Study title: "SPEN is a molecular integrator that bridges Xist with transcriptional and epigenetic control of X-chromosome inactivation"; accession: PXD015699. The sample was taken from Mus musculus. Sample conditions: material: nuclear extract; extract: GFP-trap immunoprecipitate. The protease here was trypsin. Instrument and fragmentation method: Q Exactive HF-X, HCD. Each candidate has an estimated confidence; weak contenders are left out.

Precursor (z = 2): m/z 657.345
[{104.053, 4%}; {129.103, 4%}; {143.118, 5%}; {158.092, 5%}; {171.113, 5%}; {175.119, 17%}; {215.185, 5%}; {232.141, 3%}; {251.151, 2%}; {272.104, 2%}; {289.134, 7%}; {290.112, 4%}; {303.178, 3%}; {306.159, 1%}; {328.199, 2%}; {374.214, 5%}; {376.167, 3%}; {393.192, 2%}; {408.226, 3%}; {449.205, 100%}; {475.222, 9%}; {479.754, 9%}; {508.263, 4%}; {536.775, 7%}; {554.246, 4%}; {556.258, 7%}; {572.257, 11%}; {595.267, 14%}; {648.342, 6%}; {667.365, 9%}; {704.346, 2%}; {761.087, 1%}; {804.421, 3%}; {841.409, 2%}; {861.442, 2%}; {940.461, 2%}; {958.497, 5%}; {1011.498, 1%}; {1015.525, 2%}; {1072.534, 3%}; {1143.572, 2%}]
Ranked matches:
1) GLAGGPGHGHVAAGR - 99%
Modified residues: none
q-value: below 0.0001
From protein: Scaffold attachment factor B2 (Safb2, Q80YR5)
Position in protein: 925-939
Measured neutral mass: 1312.675 Da
Residues the ladder does not order: G1-L2
Assigned peaks:
ion	m/z
a_2	143.118
y_1-17	158.092
b_2	171.113
y_1	175.119
y_2	232.141
y_3	303.178
y_4	374.214
y_10(2+)	479.754
y_11(2+)	508.263
y_12(2+)	536.775
parent-18(2+)	648.342
y_7	667.365
b_9	704.346
y_8	804.421
b_10	841.409
y_9	861.442
y_10	958.497
y_11	1015.525
y_12	1072.534
y_13	1143.572